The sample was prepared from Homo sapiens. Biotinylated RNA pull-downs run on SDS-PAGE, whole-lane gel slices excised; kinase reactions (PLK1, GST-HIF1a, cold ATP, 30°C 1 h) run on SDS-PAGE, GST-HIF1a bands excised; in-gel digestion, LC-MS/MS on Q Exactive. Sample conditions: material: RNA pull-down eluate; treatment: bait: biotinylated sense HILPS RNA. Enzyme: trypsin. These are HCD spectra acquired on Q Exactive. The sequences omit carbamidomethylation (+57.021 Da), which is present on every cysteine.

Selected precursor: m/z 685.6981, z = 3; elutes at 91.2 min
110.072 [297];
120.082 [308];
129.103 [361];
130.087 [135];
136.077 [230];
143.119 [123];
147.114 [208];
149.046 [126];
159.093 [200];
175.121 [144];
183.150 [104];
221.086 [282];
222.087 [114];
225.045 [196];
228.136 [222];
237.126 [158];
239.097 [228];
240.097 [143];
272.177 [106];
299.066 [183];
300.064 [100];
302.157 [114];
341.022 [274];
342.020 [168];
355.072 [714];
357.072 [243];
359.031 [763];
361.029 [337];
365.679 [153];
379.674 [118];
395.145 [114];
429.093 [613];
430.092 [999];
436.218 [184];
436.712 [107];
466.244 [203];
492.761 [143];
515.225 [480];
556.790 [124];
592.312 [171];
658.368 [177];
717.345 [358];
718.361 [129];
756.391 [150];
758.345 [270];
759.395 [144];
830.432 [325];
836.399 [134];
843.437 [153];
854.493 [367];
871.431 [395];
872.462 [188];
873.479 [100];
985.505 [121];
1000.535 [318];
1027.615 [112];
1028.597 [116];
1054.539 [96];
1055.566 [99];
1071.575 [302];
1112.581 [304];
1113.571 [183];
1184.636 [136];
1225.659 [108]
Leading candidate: RHDYWLLAGIINHGYAR (prob. 0.99)
Modified residues: none
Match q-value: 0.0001
Marked peaks:
110.07: Imm-H
136.08: Imm-Y
159.09: Imm-W
175.12: y1
302.16: y5++
379.67: b5++
436.22: b6++
466.24: y4
492.76: b7++
556.79: b9++
717.35: y6
758.35: b5
830.43: y7
843.44: a6
871.43: b6
872.46: y15-H2O++
1000.54: y9
1054.54: y10-NH3
1055.57: b8
1071.58: y10
1112.58: b9
1225.66: b10